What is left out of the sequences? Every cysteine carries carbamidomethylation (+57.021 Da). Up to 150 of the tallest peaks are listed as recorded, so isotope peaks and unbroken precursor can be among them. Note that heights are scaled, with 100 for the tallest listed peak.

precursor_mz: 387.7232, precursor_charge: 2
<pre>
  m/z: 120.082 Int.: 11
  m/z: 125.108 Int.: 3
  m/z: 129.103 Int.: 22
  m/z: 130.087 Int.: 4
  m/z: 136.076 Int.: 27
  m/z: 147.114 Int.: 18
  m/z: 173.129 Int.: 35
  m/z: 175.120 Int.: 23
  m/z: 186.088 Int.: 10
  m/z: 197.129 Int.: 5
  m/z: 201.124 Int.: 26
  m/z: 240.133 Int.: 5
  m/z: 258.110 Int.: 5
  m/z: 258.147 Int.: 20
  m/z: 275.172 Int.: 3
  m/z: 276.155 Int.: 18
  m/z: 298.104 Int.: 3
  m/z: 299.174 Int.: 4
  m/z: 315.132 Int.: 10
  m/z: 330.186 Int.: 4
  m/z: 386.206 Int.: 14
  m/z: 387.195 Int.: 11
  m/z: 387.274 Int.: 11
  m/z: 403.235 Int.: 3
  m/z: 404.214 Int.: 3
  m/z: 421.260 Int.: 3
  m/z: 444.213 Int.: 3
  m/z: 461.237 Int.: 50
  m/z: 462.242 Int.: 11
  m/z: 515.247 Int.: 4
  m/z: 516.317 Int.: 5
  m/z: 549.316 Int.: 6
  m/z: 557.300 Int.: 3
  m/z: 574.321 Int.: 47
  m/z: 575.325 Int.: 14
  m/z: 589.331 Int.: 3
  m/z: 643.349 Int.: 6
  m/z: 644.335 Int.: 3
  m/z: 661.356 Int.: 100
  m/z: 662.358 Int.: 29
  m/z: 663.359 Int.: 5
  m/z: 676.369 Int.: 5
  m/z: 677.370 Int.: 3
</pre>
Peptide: ISLGQEK (confidence 99%)
Calculated mass: 773.4283 Da
Precursor mass error: +4.6 ppm
Intensity explained: 77%
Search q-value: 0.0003
Assignments: 661.356 is y6; 461.237 is y4; 574.321 is y5; 173.129 is a2; 662.358 is y6 13C; 201.124 is b2; 129.103 is y1-H2O; 258.147 is y2-H2O; 276.155 is y2; 147.114 is y1; 575.325 is y5 13C; 386.206 is y3-H2O; 462.242 is y4 13C; 315.132 is internal-GQE; 186.088 is internal-GQ; 643.349 is y6-H2O; 258.110 is internal-QE; 663.359 is y6 13C2; 299.174 is internal-LGQ; 130.087 is y1-NH3; 404.214 is y3; 444.213 is y4-NH3; 557.300 is y5-NH3; 644.335 is y6-NH3

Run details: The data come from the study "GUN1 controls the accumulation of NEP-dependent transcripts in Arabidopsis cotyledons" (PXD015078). Biological source: Arabidopsis thaliana. Recorded for this sample: strain: Col-0; genotype: wild type; material: seedlings (cotyledons); treatment: none (no lincomycin); time: 6 days after sowing; extract: soluble protein fraction. Digestion was done with trypsin. The measurements were made on Q Exactive.